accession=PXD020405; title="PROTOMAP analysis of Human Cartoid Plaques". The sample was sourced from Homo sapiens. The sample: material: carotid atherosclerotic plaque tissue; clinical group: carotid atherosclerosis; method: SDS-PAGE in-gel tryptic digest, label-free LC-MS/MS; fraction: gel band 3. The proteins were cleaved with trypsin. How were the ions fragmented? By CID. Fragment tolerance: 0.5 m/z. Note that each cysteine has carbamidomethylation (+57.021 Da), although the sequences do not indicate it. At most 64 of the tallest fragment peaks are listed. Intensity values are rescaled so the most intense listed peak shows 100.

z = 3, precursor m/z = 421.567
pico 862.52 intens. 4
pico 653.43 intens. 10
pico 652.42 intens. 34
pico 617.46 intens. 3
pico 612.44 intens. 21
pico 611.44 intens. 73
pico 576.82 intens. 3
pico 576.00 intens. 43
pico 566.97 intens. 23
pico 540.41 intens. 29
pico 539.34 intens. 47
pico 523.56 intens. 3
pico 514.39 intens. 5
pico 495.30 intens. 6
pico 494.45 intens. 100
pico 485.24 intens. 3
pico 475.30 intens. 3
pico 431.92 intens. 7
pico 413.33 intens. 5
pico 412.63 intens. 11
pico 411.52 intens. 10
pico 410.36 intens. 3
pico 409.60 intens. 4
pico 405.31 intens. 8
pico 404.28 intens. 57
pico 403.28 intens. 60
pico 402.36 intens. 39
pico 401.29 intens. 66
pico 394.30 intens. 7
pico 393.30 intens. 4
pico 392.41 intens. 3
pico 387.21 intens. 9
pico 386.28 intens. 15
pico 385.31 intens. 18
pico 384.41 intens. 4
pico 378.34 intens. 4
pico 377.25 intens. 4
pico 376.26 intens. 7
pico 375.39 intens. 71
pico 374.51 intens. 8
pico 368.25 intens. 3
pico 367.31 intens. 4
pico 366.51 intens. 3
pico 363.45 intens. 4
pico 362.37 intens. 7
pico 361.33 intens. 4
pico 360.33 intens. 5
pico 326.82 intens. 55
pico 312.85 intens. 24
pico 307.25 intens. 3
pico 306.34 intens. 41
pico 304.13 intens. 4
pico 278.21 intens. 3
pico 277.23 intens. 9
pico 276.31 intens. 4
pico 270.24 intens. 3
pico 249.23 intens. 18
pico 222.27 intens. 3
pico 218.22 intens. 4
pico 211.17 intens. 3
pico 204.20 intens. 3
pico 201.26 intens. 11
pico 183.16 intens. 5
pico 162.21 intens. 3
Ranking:
#1 VPNNNLPIPER - firm
Modifications: none | Calculated monoisotopic mass: 1261.6779 Da | Share of listed intensity explained: 43% | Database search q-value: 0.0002 | Protein: Adipocyte enhancer-binding protein 1 (AEBP1, Q8IUX7) | Position in protein: 722-732 | Observed mass: 1261.679 Da
Labelled peaks: 201.26 = y3++, 270.24 = b5++, 304.13 = y2, 306.34 = y5++, 326.82 = b6++, 375.39 = b7++, 401.29 = y3, 431.92 = b8++, 514.39 = y4, 539.34 = b5, 611.44 = y5, 612.44 = y5 iso1, 652.42 = b6, 653.43 = b6 iso1, 862.52 = b8